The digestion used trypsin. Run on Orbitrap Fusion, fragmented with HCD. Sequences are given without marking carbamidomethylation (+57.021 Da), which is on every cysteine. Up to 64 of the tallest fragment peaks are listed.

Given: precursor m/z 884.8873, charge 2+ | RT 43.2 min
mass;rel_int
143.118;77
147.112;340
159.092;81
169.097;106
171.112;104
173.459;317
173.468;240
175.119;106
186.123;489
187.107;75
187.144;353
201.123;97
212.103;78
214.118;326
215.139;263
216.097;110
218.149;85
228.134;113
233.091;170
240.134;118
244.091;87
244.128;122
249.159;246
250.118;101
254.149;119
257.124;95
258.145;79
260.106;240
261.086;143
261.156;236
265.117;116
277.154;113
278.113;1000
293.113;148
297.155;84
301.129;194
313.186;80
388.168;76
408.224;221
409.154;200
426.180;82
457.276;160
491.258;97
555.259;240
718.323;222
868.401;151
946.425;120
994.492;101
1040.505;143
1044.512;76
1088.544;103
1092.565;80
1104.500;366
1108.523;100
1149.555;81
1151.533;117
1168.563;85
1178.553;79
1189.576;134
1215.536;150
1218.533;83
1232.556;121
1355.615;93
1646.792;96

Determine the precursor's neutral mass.
The m/z less the proton mass (1.00728), all multiplied by 2, is 1767.760 Da.

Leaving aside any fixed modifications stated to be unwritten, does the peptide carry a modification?
Yes, the peptide bears oxidation on M11.

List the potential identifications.
YNMQQGTDIYM(ox)FNK (0.99)

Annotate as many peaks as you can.
m/z 147.112: y1+
m/z 261.156: y2+
m/z 408.224: y3+
m/z 555.259: y4+
m/z 718.323: y5+
m/z 946.425: y7+
m/z 1104.500: y9+
m/z 1232.556: y10+
m/z 278.113: b2+
m/z 409.154: b3+
m/z 244.128: y2-NH3+
m/z 491.258: y4-CH4SO+
m/z 1040.505: y9-CH4SO+
m/z 1168.563: y10-CH4SO+
m/z 1215.536: y10-NH3+
m/z 260.106: b2-H2O+
m/z 261.086: b2-NH3+
m/z 250.118: a2+

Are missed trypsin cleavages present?
Zero.

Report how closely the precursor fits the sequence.
The mass error is +0.2 ppm, as the calculated m/z is 884.8871.